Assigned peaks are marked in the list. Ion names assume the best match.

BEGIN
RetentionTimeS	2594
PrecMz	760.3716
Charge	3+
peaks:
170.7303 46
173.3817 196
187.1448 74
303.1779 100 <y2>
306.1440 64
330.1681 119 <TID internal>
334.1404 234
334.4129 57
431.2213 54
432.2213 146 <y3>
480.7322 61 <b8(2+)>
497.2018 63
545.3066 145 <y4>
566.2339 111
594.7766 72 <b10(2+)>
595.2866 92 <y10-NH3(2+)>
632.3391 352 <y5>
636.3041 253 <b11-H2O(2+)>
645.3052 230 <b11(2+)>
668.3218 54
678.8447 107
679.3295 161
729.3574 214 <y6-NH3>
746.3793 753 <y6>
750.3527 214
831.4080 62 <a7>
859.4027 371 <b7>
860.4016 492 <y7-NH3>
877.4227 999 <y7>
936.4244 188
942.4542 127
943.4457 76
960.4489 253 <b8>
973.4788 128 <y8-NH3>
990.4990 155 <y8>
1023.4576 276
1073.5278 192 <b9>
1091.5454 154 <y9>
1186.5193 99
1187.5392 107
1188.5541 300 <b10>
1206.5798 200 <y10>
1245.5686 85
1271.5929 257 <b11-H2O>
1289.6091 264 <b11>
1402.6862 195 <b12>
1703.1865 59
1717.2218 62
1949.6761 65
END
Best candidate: MDDDRLITIDTLMNSIEQR
Conf.: confident
Modified residues: none
Chemical formula: C93H159N27O35S2
Calculated monoisotopic mass: 2278.0933 Da
Mass error: -0.2 ppm
Intensity explained: 72%
Bonds covered: 11 of 18
From protein: Mycothiol-dependent maleylpyruvate isomerase metal-binding domain-containing protein (FEAC_25990, A0A0D8FRP5)
Organism: Ferrimicrobium acidiphilum
Observed mass: 2278.093 Da
Order taken from the database: M1-I7, Q18-R19

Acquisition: The sample was sourced from Ferrimicrobium acidiphilum DSM 19497. Sample details: strain: DSM 19497; material: cells. Enzyme: trypsin. Setup: Orbitrap Fusion, HCD.